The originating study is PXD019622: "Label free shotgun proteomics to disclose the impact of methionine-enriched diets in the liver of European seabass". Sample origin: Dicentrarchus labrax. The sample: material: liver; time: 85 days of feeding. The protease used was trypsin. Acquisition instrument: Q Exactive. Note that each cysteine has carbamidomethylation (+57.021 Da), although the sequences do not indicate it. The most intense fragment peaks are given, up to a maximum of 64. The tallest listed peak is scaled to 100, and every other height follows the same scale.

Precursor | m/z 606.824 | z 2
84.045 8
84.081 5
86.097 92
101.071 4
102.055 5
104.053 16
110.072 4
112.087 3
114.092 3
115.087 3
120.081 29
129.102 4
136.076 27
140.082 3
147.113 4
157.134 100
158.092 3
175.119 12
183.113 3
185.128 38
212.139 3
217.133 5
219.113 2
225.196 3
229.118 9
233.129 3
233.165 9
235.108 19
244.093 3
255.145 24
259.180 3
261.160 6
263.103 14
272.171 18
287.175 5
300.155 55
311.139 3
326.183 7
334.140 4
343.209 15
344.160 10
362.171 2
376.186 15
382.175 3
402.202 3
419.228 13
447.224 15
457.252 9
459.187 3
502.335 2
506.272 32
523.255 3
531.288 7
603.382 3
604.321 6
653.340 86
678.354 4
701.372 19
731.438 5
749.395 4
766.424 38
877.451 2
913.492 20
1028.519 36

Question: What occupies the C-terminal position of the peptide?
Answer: The residue is arginine (R).

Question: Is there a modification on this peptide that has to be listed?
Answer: No, nothing to report.

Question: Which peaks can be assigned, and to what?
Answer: 175.119 -> y1, 272.171 -> y2, 343.209 -> y3, 506.272 -> y4, 653.340 -> y5, 766.424 -> y6, 913.492 -> y7, 457.252 -> y7^2, 1028.519 -> y8, 185.128 -> b2, 300.155 -> b3, 447.224 -> b4, 158.092 -> y1-NH3, 255.145 -> y2-NH3, 326.183 -> y3-NH3, 749.395 -> y6-NH3, 157.134 -> a2, 419.228 -> a4, 229.118 -> ID internal, 233.165 -> FI-CO internal, 235.108 -> YA internal, 261.160 -> FI internal, 263.103 -> DF internal, 311.139 -> FY internal, 376.186 -> IDF internal, 382.175 -> FYA internal, 523.255 -> DFIF internal, 86.097 -> Imm-L/I, 112.087 -> Imm-R-NH3, 120.081 -> Imm-F, 136.076 -> Imm-Y

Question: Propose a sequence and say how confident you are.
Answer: {"AIDFIFYAPR": "99%"}

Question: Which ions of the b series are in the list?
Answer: b2, b3 and b4.

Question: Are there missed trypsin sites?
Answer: There are none.